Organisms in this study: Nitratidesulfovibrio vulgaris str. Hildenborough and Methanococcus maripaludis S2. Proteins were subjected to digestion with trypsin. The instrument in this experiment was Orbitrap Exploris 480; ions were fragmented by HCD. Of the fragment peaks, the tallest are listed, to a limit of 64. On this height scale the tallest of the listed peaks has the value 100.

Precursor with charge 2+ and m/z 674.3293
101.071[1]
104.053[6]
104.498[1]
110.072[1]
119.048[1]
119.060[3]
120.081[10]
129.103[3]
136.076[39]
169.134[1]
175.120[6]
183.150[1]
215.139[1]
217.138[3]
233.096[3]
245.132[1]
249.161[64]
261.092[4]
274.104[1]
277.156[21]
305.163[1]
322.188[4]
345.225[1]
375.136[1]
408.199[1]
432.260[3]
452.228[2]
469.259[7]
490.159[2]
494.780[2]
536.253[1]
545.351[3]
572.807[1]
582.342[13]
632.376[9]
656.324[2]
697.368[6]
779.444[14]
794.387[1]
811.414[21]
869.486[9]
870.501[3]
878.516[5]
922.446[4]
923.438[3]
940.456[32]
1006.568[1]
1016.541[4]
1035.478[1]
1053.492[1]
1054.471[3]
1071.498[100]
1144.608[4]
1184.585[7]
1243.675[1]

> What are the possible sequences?
YIMENDLFFR [confident]

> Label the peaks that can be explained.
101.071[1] unknown
104.053[6] imm M
104.498[1] unknown
110.072[1] unknown
119.048[1] unknown
119.060[3] unknown
120.081[10] imm F
129.103[3] unknown
136.076[39] imm Y
169.134[1] unknown
175.120[6] y_1+
183.150[1] unknown
215.139[1] unknown
217.138[3] int. IM-CO
233.096[3] int. ME-CO
245.132[1] int. IM
249.161[64] a_2+
261.092[4] int. ME
274.104[1] unknown
277.156[21] b_2+
305.163[1] y_2-NH3+
322.188[4] y_2+
345.225[1] unknown
375.136[1] int. MEN
408.199[1] b_3+
432.260[3] unknown
452.228[2] y_3-NH3+
469.259[7] y_3+
490.159[2] int. MEND
494.780[2] unknown
536.253[1] y_8++
545.351[3] unknown
572.807[1] unknown
582.342[13] y_4+
632.376[9] unknown
656.324[2] unknown
697.368[6] y_5+
779.444[14] unknown
794.387[1] y_6-NH3+
811.414[21] y_6+
869.486[9] unknown
870.501[3] unknown
878.516[5] unknown
922.446[4] y_7-H2O+
923.438[3] y_7-NH3+
940.456[32] y_7+
1006.568[1] unknown
1016.541[4] unknown
1035.478[1] unknown
1053.492[1] y_8-H2O+
1054.471[3] y_8-NH3+
1071.498[100] y_8+
1144.608[4] unknown
1184.585[7] y_9+
1243.675[1] unknown
Likely interfering peptide: KPILTDSGGFQVFSLSGLR (3+, m/z 674.71): y_3+ 345.225, y_4+ 432.260, y_6+ 632.376, y_7+ 779.444, y_8+ 878.516, y_9+ 1006.568, b_10+ 1016.541, b_11+ 1144.608, b_12+ 1243.675